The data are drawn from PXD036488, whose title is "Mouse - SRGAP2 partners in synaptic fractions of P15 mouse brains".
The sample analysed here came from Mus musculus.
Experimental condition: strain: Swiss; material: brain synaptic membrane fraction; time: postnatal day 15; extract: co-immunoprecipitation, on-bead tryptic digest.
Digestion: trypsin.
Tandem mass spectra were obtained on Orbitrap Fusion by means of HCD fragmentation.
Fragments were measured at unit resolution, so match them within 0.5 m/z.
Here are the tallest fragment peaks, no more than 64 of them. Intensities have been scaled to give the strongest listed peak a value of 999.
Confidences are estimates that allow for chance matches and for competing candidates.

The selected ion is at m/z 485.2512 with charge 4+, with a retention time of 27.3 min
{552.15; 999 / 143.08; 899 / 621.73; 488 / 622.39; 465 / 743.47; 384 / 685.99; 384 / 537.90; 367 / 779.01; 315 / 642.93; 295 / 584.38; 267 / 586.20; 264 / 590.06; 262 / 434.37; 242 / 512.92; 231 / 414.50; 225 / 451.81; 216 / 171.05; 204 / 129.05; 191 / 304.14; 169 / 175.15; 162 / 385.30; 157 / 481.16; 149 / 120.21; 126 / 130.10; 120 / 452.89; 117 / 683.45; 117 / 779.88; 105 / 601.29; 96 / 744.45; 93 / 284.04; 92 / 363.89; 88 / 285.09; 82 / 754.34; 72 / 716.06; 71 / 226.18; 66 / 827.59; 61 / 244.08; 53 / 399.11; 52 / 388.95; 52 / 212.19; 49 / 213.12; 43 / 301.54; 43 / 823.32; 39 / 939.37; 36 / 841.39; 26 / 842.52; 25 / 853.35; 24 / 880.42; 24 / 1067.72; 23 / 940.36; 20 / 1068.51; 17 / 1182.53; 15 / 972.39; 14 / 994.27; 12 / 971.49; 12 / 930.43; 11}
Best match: GINPADKPAWAREVEER
Estimated probability: 99%
Could also be: none
PTMs: none; Molecular formula: C84H132N26O27; Calculated mass: 1936.9755 Da; Precursor mass error: +0.1 ppm; Explained intensity: 51%; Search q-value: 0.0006; Taxon: Mus musculus
What each peak is:
m/z 175.15: y1
m/z 304.14: y2
m/z 537.90: y8++
m/z 621.73: y10++
m/z 685.99: y11++
m/z 743.47: y12++
m/z 779.01: y13++
m/z 827.59: y14++
m/z 552.15: y14+++
m/z 590.06: y15+++
m/z 171.05: b2
m/z 143.08: a2